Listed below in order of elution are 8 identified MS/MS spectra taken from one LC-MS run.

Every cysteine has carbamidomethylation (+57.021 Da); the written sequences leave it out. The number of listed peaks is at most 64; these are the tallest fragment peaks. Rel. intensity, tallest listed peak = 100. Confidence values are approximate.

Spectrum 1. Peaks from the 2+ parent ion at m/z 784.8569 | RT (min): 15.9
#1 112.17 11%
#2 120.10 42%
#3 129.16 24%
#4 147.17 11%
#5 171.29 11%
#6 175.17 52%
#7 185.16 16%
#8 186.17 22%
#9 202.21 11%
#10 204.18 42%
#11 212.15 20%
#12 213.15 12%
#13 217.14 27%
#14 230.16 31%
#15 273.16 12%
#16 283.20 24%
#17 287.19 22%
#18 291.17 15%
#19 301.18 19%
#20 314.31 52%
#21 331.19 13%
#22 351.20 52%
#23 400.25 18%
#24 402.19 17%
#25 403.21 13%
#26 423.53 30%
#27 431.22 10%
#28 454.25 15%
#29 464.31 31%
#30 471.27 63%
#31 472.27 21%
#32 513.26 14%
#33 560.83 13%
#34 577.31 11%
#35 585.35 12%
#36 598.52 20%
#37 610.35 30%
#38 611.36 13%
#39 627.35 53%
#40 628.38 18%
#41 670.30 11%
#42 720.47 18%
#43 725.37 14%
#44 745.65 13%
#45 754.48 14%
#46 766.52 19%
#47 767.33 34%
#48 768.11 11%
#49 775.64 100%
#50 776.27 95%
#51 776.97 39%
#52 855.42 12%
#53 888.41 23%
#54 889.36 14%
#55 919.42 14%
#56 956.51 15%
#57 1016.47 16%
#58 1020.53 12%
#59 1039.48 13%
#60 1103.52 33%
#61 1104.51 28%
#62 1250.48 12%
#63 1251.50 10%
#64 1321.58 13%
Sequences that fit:
1. TDGQM[+15.9949]TNNNLLM[+15.9949]GK (prob. 99%)
PTMs: oxidation on M5 and oxidation on M12
From protein: Iron-sulfur cluster assembly protein SufD (sufD, P77689)
Position in protein: 326-339
Taxon: Escherichia coli
Order taken from the database: T1-D2, G3-Q4
Fragment matches: 129.16: y(1)-18 | 147.17: y(1) | 186.17: y(2)-18 | 204.18: y(2) | 217.14: b(2) | 351.20: y(3) | 402.19: b(4) | 464.31: y(4) | 577.31: y(5) | 775.64: precursor-18^2+ | 919.42: y(8) | 1020.53: y(9)

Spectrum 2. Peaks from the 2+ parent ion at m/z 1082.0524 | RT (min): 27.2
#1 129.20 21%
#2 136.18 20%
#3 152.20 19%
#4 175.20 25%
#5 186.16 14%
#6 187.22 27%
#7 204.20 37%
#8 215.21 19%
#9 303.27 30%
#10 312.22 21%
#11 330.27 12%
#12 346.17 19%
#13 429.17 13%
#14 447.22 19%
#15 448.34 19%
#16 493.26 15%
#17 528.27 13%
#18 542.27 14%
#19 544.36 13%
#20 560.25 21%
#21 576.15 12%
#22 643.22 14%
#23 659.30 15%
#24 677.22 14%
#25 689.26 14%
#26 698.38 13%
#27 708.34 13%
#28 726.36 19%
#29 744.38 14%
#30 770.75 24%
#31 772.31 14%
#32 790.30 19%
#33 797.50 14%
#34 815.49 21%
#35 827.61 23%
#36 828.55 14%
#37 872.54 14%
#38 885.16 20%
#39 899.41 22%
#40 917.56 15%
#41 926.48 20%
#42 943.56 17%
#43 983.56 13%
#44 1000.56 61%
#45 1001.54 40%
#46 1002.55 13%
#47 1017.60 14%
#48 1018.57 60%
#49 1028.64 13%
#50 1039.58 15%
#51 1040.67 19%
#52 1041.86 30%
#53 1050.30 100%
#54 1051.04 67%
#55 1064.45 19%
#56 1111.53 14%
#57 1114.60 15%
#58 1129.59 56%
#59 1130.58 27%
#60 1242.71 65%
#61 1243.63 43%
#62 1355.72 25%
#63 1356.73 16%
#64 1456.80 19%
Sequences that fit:
1. LTDDDM[+15.9949]TIIEGKRDQLVGK (prob. 99%)
PTMs: oxidation on M6
From protein: UPF0337 protein YjbJ (yjbJ, P68207)
Position in protein: 24-42
Taxon: Escherichia coli
Order taken from the database: L1-T2, Q15-L16, G18-K19
Fragment matches: 129.20: y(1)-18 | 186.16: y(2)-18 | 187.22: a(2) | 204.20: y(2) | 215.21: b(2) | 303.27: y(3) | 312.22: b(3)-18 | 330.27: b(3) | 542.27: b(5)-18 | 544.36: y(5) | 560.25: b(5) | 659.30: y(6) | 689.26: b(6)-18 | 790.30: b(7)-18 | 797.50: y(7)-18 | 815.49: y(7) | 917.56: y(16)^2+ | 943.56: y(8) | 983.56: y(9)-17 | 1000.56: y(9) | 1001.54: y(9) M+1 | 1129.59: y(10) | 1130.58: y(10) M+1 | 1242.71: y(11) | 1243.63: y(11) M+1 | 1355.72: y(12) | 1356.73: y(12) M+1 | 1456.80: y(13)

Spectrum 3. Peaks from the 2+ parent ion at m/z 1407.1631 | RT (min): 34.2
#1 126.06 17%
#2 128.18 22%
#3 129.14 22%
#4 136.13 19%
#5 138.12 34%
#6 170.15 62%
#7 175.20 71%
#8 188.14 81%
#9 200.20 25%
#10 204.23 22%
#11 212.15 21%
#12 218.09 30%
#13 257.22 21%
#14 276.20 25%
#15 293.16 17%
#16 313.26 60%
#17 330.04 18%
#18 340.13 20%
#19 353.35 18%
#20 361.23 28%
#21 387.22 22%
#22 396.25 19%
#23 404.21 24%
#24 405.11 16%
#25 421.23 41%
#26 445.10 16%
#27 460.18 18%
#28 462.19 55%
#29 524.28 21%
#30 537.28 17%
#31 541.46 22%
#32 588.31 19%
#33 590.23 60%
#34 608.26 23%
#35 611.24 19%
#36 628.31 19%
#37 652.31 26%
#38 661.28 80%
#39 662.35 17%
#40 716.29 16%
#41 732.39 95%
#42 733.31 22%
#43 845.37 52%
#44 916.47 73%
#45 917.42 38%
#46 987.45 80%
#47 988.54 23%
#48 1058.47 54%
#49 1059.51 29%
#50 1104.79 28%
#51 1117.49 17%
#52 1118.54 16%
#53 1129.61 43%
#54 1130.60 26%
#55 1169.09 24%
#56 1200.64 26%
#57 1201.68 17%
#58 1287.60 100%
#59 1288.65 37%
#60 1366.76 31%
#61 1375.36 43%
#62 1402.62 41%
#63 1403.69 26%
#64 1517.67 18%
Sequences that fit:
1. LAQM[+15.9949]QQLSHQDDDSAAAAALAAQTGER (prob. 99%)
PTMs: oxidation on M4
From protein: Protein translocase subunit SecA (secA, Q8X996)
Position in protein: 851-877
Taxon: Escherichia coli
Order taken from the database: L1-Q3, L7-D11, G25-E26
Fragment matches: 175.20: y(1) | 313.26: b(3) | 361.23: y(3) | 445.10: y(4)-17 | 460.18: b(4) | 462.19: y(4) | 588.31: b(5) | 590.23: y(5) | 661.28: y(6) | 662.35: y(6) M+1 | 716.29: b(6) | 732.39: y(7) | 733.31: y(7) M+1 | 845.37: y(8) | 916.47: y(9) | 917.42: y(9) M+1 | 987.45: y(10) | 988.54: y(10) M+1 | 1058.47: y(11) | 1059.51: y(11) M+1 | 1129.61: y(12) | 1130.60: y(12) M+1 | 1200.64: y(13) | 1201.68: y(13) M+1 | 1287.60: y(14) | 1288.65: y(14) M+1 | 1402.62: y(15) | 1403.69: y(15) M+1 | 1517.67: y(16)

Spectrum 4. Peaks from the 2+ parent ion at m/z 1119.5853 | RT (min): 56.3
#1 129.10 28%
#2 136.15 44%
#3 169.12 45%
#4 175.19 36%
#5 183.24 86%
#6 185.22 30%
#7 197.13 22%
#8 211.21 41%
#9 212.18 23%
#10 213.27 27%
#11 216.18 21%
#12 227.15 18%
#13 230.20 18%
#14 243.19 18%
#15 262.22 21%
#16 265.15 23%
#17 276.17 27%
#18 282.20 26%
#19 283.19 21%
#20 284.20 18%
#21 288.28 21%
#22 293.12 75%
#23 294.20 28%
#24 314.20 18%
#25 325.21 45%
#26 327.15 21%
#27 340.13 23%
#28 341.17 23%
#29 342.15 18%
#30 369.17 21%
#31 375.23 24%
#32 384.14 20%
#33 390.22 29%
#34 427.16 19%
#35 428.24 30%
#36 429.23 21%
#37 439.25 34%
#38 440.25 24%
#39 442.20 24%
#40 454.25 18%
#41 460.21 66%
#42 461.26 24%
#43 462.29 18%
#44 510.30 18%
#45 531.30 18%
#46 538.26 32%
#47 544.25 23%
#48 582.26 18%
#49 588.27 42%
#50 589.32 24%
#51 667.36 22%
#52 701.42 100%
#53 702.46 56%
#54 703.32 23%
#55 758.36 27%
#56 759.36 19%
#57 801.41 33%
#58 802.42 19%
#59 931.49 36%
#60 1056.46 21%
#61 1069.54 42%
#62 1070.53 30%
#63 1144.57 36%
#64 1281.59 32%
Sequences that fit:
1. YEPIPVQNVEPTLGIGAPTDK (prob. 90%)
PTMs: none
From protein: tRNA hydroxylation protein P (trhP, P76403)
Position in protein: 218-238
Taxon: Escherichia coli
Order taken from the database: Y1-E2, I4-E10, P11-L13, P18-T19, D20-K21
Fragment matches: 129.10: y(1)-18 | 262.22: y(2) | 265.15: a(2) | 293.12: b(2) | 390.22: b(3) | 442.20: y(4)-18 | 460.21: y(4) | 461.26: y(4) M+1 | 531.30: y(5) | 582.26: b(5)-18 | 588.27: y(6) | 701.42: y(7) | 702.46: y(7) M+1 | 758.36: y(8) | 1069.54: y(11) | 1070.53: y(11) M+1

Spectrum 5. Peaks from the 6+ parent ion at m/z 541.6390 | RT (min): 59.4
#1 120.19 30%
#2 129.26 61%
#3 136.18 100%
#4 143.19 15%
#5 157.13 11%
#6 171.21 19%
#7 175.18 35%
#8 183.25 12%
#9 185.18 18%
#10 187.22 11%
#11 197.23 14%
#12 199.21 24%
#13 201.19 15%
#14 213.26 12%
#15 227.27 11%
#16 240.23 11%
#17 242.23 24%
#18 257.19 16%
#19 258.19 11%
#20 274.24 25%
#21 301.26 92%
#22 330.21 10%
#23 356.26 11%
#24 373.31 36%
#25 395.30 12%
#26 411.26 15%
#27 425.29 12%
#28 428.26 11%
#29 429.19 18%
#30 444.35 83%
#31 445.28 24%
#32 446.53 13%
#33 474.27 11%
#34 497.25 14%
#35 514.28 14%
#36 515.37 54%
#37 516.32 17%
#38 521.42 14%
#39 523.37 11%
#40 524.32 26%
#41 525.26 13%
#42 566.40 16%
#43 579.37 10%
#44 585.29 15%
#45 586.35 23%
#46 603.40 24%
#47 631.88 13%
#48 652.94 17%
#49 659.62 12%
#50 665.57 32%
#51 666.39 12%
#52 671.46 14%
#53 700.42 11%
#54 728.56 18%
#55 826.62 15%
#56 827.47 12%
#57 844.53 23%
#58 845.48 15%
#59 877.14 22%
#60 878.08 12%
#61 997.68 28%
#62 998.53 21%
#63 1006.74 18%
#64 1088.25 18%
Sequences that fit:
1. KIPAHM[+15.9949]IIIASHRPDITTYLLGSNAAAVVR (prob. 90%)
PTMs: oxidation on M6
From protein: Universal stress protein F (uspF, P0A4P7)
Position in protein: 105-134
Taxon: Escherichia coli
Order taken from the database: K1-I2, P3-T18, G22-S23
Fragment matches: 136.18: imm(Y) | 157.13: y(1)-18 | 175.18: y(1) | 187.22: y(3)^2+ | 242.23: b(2) | 257.19: y(2)-17 | 274.24: y(2) | 356.26: y(3)-17 | 373.31: y(3) | 444.35: y(4) | 445.28: y(4) M+1 | 515.37: y(5) | 516.32: y(5) M+1 | 586.35: y(6) | 700.42: y(7) | 844.53: y(9) | 845.48: y(9) M+1 | 997.68: b(18)-18^2+ | 1006.74: b(18)^2+ | 1088.25: b(19)^2+

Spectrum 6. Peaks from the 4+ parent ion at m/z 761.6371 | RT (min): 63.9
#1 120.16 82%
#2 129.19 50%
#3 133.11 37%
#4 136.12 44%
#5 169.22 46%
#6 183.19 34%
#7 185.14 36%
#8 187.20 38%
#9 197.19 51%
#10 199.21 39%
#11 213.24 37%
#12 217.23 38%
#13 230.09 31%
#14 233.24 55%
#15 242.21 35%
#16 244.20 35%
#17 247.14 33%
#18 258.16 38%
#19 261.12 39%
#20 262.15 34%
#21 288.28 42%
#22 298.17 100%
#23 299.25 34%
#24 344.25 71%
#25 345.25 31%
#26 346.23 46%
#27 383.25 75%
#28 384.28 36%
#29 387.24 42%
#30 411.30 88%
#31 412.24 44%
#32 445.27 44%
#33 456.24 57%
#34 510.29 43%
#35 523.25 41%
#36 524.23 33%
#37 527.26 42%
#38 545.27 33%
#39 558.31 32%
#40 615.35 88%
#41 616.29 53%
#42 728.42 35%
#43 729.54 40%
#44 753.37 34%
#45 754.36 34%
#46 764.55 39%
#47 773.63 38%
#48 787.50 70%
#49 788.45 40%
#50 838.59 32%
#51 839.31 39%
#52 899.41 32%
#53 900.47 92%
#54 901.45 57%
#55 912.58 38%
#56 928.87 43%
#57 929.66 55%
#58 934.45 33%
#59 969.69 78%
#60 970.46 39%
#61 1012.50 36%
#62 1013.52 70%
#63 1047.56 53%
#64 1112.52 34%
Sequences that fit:
1. EQM[+15.9949]SAAGFTLAGADHAIIPVM[+15.9949]LGDAVVAQK (prob. 90%)
PTMs: oxidation on M3 and oxidation on M21
From protein: 2-amino-3-ketobutyrate coenzyme A ligase (kbl, P0AB78)
Position in protein: 311-340
Taxon: Escherichia coli
Order taken from the database: E1-V20, G23-D24, A25-V26, A28-K30
Fragment matches: 120.16: imm(F) | 230.09: a(2) | 346.23: y(3) | 445.27: y(4) | 615.35: y(6) | 787.50: y(8) | 788.45: y(8) M+1 | 900.47: y(9) | 901.45: y(9) M+1 | 1047.56: y(10)

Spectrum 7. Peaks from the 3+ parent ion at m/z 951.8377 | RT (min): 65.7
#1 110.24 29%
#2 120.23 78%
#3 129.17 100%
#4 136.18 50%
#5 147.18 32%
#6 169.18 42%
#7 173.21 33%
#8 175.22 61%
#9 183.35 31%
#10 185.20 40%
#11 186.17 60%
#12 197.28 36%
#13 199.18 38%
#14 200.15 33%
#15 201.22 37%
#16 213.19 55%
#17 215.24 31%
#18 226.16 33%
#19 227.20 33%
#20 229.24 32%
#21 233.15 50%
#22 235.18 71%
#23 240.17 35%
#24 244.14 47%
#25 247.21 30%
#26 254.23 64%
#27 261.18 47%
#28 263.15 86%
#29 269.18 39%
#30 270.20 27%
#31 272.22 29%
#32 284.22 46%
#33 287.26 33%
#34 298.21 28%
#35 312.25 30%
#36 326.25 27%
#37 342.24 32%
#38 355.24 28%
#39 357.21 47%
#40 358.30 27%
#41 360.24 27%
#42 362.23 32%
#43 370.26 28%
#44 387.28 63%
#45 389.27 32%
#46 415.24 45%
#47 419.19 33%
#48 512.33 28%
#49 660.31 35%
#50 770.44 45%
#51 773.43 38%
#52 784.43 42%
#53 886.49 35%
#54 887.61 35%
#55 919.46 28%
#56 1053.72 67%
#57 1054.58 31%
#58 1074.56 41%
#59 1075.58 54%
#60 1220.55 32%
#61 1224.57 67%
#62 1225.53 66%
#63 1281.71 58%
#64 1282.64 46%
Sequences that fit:
1. DFVNSGKPVFAICHGPQLLISADVIR (prob. 90%)
PTMs: only the fixed ones
From protein: Protein/nucleic acid deglycase 2 (yhbO, P45470)
Position in protein: 92-117
Taxon: Escherichia coli
Order taken from the database: D1-F2, N4-K7, P8-H14, P16-L18, S21-D23, V24-I25
Fragment matches: 110.24: imm(H) | 120.23: imm(F) | 175.22: y(1) | 235.18: a(2) | 263.15: b(2) | 362.23: b(3) | 370.26: y(3)-17 | 387.28: y(3) | 660.31: y(6) | 773.43: y(7) | 886.49: y(8) | 1053.72: y(19)^2+ | 1224.57: y(11) | 1281.71: y(12) | 1282.64: y(12) M+1

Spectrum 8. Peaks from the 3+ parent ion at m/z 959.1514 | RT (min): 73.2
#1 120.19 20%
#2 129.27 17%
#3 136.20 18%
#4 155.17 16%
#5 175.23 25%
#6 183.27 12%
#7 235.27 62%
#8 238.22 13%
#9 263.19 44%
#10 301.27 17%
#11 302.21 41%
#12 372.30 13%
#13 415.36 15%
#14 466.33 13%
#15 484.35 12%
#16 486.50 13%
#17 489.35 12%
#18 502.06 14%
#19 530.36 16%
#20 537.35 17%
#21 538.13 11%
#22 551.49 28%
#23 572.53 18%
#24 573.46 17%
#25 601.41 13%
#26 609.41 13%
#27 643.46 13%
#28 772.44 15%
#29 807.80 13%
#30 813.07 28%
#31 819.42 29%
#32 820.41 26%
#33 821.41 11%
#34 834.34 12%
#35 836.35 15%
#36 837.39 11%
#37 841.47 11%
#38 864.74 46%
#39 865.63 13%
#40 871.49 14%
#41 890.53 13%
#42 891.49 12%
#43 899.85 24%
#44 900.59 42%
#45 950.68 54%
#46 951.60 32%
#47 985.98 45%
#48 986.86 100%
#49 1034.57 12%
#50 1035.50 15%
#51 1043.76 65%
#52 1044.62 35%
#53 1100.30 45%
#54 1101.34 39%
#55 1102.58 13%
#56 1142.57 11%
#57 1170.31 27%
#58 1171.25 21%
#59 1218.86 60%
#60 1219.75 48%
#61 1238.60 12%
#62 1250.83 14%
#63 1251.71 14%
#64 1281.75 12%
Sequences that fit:
1. DFLPGM[+15.9949]LDATAGGVVQADEQLLESARR (prob. 99%)
PTMs: oxidation on M6
From protein: Uncharacterized Nudix hydrolase YfcD (yfcD, P65558)
Position in protein: 61-87
Taxon: Escherichia coli
Order taken from the database: D1-F2, P4-G5, T10-A11, V14-D18, E19-E23, S24-R26
Fragment matches: 120.19: imm(F) | 175.23: y(1) | 235.27: a(2) | 263.19: b(2) | 489.35: y(4) | 530.36: b(5) | 551.49: y(9)^2+ | 601.41: y(5)-17 | 772.44: b(7)-18 | 807.80: y(14)^2+ | 834.34: y(24)^3+ | 836.35: y(15)^2+ | 864.74: y(16)^2+ | 950.68: y(18)^2+ | 985.98: y(19)^2+ | 1043.76: y(20)^2+ | 1100.30: y(21)^2+ | 1250.83: y(24)^2+

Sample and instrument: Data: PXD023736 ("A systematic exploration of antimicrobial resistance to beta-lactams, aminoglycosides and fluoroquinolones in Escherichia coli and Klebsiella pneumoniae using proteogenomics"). This one is from Escherichia coli. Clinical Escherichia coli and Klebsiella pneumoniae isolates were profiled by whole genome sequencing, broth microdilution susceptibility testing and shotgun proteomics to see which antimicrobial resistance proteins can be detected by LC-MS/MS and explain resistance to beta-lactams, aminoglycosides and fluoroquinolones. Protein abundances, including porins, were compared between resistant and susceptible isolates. The sample: material: cell pellet; medium: Mueller-Hinton II broth; time: overnight culture. Enzyme used for proteolysis: trypsin. Spectra were acquired by HCD fragmentation; the instrument was Orbitrap Fusion Lumos. The fragment scans are low resolution (about ±0.5 m/z).